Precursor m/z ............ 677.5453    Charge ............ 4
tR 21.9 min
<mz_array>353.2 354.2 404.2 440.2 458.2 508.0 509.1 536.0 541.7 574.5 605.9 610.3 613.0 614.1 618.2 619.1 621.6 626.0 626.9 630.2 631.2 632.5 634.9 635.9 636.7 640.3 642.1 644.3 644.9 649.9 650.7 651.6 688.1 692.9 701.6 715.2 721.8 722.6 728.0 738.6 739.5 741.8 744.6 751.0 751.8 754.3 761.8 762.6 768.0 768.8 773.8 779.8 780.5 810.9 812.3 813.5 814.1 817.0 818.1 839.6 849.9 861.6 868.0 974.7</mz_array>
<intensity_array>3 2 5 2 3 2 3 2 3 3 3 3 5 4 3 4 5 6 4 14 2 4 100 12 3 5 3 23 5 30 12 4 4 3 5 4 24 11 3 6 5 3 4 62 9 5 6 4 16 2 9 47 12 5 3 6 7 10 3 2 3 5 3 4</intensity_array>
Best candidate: DGPTSSTNPEVTHDPC[Carbamidomethyl]NYHSHAGAR
Probability correct: 0.99
Calculated monoisotopic mass: 2706.1477 Da; Error: +1.6 ppm; Stretches of unproven order: D1-T4, T7-R25
Peak labels:
458.2  b5
721.8  y19+++
751.0  y20+++
779.8  y21+++

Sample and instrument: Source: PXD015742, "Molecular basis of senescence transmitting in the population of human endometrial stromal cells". Sampled organism(s): Homo sapiens. The study asks whether senescent human endometrial stromal cells transmit senescence to young cells through secreted factors. Conditioned media from young control cells and from H2O2-induced senescent cells were compared by shotgun secretome proteomics. The digest was prepared with trypsin. The spectra were recorded on LTQ Orbitrap Velos. Fragments were measured at unit resolution, so match them within 0.5 m/z.